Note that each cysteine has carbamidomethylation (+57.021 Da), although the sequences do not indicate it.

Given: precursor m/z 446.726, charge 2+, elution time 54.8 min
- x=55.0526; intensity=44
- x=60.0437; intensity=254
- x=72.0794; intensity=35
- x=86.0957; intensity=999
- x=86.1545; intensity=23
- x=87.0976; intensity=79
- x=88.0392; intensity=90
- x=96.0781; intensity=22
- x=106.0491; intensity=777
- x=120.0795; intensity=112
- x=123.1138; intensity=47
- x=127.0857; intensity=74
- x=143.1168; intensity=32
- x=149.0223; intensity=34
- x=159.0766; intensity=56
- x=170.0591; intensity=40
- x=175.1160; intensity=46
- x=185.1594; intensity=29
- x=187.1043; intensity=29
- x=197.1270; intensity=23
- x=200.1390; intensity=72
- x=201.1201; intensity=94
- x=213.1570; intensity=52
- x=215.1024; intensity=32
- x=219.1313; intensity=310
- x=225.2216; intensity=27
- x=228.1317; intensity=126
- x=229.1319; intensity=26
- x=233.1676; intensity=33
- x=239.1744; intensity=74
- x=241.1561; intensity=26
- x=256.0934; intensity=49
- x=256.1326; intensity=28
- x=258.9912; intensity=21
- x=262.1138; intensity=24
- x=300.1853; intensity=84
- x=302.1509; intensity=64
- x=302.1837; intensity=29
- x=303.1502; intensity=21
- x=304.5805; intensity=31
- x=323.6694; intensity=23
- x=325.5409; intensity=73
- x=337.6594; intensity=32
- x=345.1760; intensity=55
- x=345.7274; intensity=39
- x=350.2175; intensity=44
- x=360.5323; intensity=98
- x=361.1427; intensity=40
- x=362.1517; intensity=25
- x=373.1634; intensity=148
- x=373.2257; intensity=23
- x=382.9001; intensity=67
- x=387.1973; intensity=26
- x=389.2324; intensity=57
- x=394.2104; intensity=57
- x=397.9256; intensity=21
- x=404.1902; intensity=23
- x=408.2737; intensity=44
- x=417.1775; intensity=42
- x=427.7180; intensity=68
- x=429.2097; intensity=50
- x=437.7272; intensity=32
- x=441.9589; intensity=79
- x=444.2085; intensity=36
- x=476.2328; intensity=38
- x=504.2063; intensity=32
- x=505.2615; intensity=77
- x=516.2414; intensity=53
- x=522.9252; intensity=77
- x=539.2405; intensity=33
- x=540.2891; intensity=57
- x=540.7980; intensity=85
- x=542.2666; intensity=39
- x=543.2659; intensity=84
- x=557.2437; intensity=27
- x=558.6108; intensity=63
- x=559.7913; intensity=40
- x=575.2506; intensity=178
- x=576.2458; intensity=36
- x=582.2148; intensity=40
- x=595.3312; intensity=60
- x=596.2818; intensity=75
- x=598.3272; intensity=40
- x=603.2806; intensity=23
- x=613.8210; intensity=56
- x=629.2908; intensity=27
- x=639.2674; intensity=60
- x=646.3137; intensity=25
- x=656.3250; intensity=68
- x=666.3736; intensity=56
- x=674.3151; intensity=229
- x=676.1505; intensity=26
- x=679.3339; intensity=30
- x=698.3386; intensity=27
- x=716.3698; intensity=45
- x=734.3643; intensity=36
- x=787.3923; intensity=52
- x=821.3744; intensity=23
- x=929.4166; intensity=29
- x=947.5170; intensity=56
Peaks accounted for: {"106.05": "y1", "219.13": "y2", "389.23": "y4", "734.36": "y7", "159.08": "b2", "373.16": "b4", "504.21": "b5", "575.25": "b6", "674.32": "b7", "787.39": "b8", "88.04": "y1-18", "201.12": "y2-18", "300.19": "y3-18", "716.37": "y7-18", "256.09": "b3-18", "557.24": "b6-18", "646.31": "a7", "437.73": "precursor-18^2", "187.10": "int DV-28", "213.16": "int VL", "215.10": "int DV", "302.15": "int VMA", "417.18": "int DVMA", "60.04": "imm S", "72.08": "imm V", "86.10": "imm L/I", "87.10": "imm L/I isotope"}
Top candidate: ASDVMAVLS
Match probability: 99%
Molecular formula: C37H65N9O14S
Calculated monoisotopic mass: 891.4372 Da
Protein match: 20 kDa chaperonin, chloroplastic (L484_004086, W9R4V1)
Location: 247-255
Precursor neutral mass: 891.437 Da
Residues the ladder does not order: A1-S2, D3-V4

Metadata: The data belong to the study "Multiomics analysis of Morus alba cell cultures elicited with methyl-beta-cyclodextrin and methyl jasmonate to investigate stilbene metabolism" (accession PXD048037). organism=Morus alba. The sample: material: suspension culture cells; extract: total protein, phenol extraction, tryptic digest. Proteins were digested with trypsin. Instrument and fragmentation method: 6550 iFunnel Q-TOF LC/MS, CID.